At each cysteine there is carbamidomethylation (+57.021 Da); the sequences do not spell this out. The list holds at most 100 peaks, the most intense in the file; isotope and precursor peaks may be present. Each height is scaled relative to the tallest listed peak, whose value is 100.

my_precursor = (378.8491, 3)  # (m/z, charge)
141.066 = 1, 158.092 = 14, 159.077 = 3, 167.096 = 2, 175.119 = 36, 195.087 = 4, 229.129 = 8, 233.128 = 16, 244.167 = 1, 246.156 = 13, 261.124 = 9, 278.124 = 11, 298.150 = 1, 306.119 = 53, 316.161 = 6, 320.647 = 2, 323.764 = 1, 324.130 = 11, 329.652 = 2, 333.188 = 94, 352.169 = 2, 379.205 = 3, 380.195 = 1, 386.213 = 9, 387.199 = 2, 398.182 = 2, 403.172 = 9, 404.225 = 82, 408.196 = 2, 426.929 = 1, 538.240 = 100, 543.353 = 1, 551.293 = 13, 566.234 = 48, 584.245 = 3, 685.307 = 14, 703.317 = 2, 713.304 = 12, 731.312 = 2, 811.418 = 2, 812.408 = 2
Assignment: EGHPYFASAR
Probability: 99%
Calculated mass: 1133.5254 Da
Mass error: +0.1 ppm
Explained intensity: 76%
Bonds covered: 6 of 9
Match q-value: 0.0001
Source protein: Probable methylcrotonoyl-CoA carboxylase beta chain, mitochondrial (mccc-2, P34385)
Position in protein: 561-570
Protein's organism: Caenorhabditis elegans
Residues the ladder does not order: E1-H3, P4-Y5
Peaks accounted for: y1 at 175.119; y2 at 246.156; y3 at 333.188; y3^2 at 167.096; y4 at 404.225; y5 at 551.293; b3 at 324.130; b5 at 584.245; b6 at 731.312; y1-NH3 at 158.092; y2-NH3 at 229.129; y3-NH3 at 316.161; y4-H2O at 386.213; y4-NH3 at 387.199; b3-H2O at 306.119; b4-H2O at 403.172; b5-H2O at 566.234; b6-H2O at 713.304; a2 at 159.077; a6 at 703.317; internal GH at 195.087; internal PY-CO at 233.128; internal PY at 261.124; internal HPY at 398.182

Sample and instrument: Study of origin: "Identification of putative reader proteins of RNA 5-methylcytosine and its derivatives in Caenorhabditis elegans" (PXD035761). The sample analysed here came from Caenorhabditis elegans. Experimental condition: material: whole worm lysate, RNA bait pulldown; time: gravid adult; medium: NGM plates with E. coli HB101. Digestion enzyme: trypsin. Tandem mass spectra were obtained on Q Exactive. Peaks come from MaxQuant's processed lists, in which most multiply charged fragments are given as 1+.